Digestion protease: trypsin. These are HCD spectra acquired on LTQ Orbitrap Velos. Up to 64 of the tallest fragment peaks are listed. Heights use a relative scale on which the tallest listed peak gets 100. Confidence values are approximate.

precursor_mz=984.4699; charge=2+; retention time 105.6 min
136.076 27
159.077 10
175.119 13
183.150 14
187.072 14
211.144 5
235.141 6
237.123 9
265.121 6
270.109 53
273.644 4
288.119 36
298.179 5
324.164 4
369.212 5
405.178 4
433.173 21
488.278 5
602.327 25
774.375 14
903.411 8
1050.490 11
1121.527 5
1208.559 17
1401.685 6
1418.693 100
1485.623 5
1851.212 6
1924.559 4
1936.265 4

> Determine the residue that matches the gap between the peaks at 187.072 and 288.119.
The peaks are 101.047 apart, matching threonine (T) with residue mass 101.048.

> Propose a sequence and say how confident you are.
  DATYVPISAFEGDNIAER	0.99

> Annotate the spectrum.
1418.693 = y13 | 270.109 = b3-18 | 288.119 = b3 | 136.076 = Imm-Y | 602.327 = y5 | 433.173 = b4-18 | 1208.559 = y11 | 774.375 = y7 | 183.150 = internal PI-28 | 187.072 = b2 | 175.119 = y1 | 1050.490 = y9 | 159.077 = a2 | 237.123 = internal TY-28 | 903.411 = y8 | 265.121 = internal TY | 211.144 = internal PI | 369.212 = internal PISA | 488.278 = y4 | 298.179 = internal PIS | 1121.527 = y10 | 405.178 = internal AFEG

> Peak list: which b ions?
b2 and b3.

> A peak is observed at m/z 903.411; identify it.
Assignment for m/z 903.411: y8, i.e. the last 8 residues (EGDNIAER), charge 1+.

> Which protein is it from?
Elongation factor 1-alpha (tuf, A0A6C0USX6), residues 177 to 194 (shared; other genes: 1).

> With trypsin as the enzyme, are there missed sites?
Missed sites: 0.